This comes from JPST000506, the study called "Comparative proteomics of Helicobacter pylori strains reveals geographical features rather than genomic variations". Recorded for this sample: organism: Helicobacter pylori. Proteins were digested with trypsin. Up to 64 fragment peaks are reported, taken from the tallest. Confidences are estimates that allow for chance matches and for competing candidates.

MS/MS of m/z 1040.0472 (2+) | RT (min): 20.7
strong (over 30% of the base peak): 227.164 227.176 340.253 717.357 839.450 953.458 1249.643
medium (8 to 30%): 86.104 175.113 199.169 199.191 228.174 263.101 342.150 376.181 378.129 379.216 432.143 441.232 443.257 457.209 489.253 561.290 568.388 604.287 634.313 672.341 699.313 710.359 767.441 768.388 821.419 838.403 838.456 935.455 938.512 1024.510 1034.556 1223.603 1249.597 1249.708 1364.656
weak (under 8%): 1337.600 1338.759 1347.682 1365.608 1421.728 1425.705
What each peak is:
379.216  y3
838.456  y8
953.458  y9
1024.510  y10
1249.597  y12
1364.656  y13
227.176  b2
340.253  b3
821.419  y8-17
935.455  y9-18
378.129  int. DFD
First choice: ILLIDFDPQAN[Deamidated]ATSSLGFR (prob. 0.70)